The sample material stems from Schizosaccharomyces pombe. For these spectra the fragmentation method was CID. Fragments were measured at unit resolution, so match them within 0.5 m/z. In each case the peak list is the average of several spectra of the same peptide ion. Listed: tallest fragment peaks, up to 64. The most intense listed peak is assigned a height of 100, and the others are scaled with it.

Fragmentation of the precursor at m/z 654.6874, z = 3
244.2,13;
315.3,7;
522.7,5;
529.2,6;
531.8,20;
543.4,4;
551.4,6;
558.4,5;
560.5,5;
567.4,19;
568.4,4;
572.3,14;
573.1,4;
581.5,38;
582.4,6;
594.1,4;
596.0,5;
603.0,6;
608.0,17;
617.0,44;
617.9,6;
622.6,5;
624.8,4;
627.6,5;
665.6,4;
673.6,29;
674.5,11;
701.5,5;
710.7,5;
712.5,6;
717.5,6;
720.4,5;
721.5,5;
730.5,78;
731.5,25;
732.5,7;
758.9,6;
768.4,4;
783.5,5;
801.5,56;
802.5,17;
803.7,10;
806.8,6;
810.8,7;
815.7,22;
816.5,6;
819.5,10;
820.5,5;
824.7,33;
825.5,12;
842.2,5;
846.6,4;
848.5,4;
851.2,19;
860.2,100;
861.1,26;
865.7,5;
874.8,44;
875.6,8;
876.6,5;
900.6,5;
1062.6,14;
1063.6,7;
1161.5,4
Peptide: TIFMRAVGGEVAGGSTLAPK
Confidence: almost certain, 99%
Mods: none
Elemental formula: C86H144N24O26S
Share of listed intensity explained: 71%
Order not fixed by the main ion series: T1-I2, F3-A6, G8-E10, G13-S15, T16-L17, P19-K20
Labelled peaks:
244.2,13 y2;
315.3,7 y3;
522.7,5 ?;
529.2,6 ?;
531.8,20 b10++;
543.4,4 ?;
551.4,6 ?;
558.4,5 ?;
560.5,5 ?;
567.4,19 ?;
568.4,4 ?;
572.3,14 y13++ or b11-H2O++;
573.1,4 ?;
581.5,38 b11++;
582.4,6 ?;
594.1,4 ?;
596.0,5 ?;
603.0,6 ?;
608.0,17 b12-H2O++;
617.0,44 b12++;
617.9,6 ?;
622.6,5 ?;
624.8,4 ?;
627.6,5 ?;
665.6,4 ?;
673.6,29 y7 or b14++;
674.5,11 ?;
701.5,5 ?;
710.7,5 ?;
712.5,6 y8-H2O;
717.5,6 b15++;
720.4,5 b6;
721.5,5 ?;
730.5,78 y8;
731.5,25 y8 M+1;
732.5,7 ?;
758.9,6 ?;
768.4,4 ?;
783.5,5 y9-H2O;
801.5,56 y9;
802.5,17 ?;
803.7,10 ?;
806.8,6 ?;
810.8,7 ?;
815.7,22 b17-H2O++;
816.5,6 ?;
819.5,10 b7;
820.5,5 b7 M+1;
824.7,33 b17++;
825.5,12 ?;
842.2,5 ?;
846.6,4 ?;
848.5,4 a8;
851.2,19 b18-H2O++;
860.2,100 b18++;
861.1,26 ?;
865.7,5 ?;
874.8,44 y18++;
875.6,8 ?;
876.6,5 ?;
900.6,5 y10;
1062.6,14 b10;
1063.6,7 b10 M+1;
1161.5,4 ?